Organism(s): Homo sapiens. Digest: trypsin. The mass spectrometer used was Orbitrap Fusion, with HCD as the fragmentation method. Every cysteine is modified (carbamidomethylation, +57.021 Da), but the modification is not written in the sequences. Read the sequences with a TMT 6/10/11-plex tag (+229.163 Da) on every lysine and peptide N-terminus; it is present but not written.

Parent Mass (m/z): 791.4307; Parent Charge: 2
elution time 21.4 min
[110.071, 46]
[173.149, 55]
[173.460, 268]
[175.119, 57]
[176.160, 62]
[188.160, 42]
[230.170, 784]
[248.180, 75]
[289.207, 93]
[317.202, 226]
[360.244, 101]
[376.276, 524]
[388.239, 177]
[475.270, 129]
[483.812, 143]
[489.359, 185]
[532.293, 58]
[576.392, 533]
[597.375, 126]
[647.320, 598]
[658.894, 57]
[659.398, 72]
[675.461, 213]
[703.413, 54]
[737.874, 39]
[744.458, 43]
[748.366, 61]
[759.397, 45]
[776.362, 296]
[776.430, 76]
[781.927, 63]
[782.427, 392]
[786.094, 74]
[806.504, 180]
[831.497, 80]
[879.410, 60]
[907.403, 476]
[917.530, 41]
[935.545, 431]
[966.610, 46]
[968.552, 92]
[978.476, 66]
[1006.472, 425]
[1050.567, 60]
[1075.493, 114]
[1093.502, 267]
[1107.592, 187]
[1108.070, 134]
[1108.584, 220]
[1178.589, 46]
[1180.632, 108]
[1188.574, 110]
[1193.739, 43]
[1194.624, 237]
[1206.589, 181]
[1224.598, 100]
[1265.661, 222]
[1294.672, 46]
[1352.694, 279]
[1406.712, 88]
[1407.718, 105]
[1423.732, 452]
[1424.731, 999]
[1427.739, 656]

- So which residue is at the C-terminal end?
  Lysine (K).

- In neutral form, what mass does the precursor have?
  1580.847 Da, i.e. (m/z − 1.00728) × 2.

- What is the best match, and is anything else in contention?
  SASGDEMVSLK
Confidence in the match: 0.99

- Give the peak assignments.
  cleaved tag (230.170), a1 (289.207), b1 (317.202), a2 (360.244), y1 (376.276), b2 (388.239), b3 (475.270), y2 (489.359), b4 (532.293), y3 (576.392), b5 (647.320), y4 (675.461), a6 (748.366), b6 (776.362), precursor-H2O²⁺ (782.427), y5 (806.504), a7 (879.410), b7 (907.403), y6-H2O (917.530), y6 (935.545), a8 (978.476), b8 (1006.472), y7 (1050.567), b9-H2O (1075.493), b9 (1093.502), y8 (1107.592), a10 (1178.589), b10-H2O (1188.574), y9 (1194.624), b10 (1206.589), y10 (1265.661)

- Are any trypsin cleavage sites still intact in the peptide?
  Missed sites: 0.